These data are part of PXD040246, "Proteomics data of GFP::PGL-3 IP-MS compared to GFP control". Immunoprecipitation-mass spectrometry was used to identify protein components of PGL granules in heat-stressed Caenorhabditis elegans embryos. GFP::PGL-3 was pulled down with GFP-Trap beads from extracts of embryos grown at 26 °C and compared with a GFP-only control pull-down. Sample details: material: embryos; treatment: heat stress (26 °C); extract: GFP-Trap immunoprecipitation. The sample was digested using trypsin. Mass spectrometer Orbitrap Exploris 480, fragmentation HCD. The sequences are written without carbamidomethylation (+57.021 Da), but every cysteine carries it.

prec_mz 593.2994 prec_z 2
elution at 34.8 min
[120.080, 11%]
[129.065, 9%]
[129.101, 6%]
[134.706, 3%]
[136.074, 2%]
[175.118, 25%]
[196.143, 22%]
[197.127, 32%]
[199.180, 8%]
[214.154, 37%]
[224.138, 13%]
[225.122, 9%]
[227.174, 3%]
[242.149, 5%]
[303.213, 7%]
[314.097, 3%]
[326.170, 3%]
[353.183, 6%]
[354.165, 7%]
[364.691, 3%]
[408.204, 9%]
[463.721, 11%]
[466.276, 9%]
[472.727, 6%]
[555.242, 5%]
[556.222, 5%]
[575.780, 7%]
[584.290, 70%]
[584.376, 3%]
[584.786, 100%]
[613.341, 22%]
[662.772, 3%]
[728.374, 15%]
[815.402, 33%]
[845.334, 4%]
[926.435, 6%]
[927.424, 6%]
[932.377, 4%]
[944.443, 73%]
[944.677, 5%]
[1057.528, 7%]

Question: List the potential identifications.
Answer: QIESDFYKR (0.99)

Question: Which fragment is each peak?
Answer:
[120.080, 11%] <F immonium>
[129.065, 9%] <unknown>
[129.101, 6%] <unknown>
[134.706, 3%] <unknown>
[136.074, 2%] <Y immonium>
[175.118, 25%] <y1>
[196.143, 22%] <unknown>
[197.127, 32%] <unknown>
[199.180, 8%] <unknown>
[214.154, 37%] <a2>
[224.138, 13%] <b2-H2O>
[225.122, 9%] <b2-NH3>
[227.174, 3%] <unknown>
[242.149, 5%] <b2>
[303.213, 7%] <y2>
[314.097, 3%] <unknown>
[326.170, 3%] <unknown>
[353.183, 6%] <b3-H2O>
[354.165, 7%] <b3-NH3>
[364.691, 3%] <y5^2>
[408.204, 9%] <y6^2>
[463.721, 11%] <y7-H2O^2>
[466.276, 9%] <y3>
[472.727, 6%] <y7^2>
[555.242, 5%] <b5-H2O>
[556.222, 5%] <b5-NH3>
[575.780, 7%] <unknown>
[584.290, 70%] <precursor-H2O^2>
[584.376, 3%] <unknown>
[584.786, 100%] <precursor-NH3^2>
[613.341, 22%] <y4>
[662.772, 3%] <unknown>
[728.374, 15%] <y5>
[815.402, 33%] <y6>
[845.334, 4%] <unknown>
[926.435, 6%] <y7-H2O>
[927.424, 6%] <y7-NH3>
[932.377, 4%] <unknown>
[944.443, 73%] <y7>
[944.677, 5%] <unknown>
[1057.528, 7%] <y8>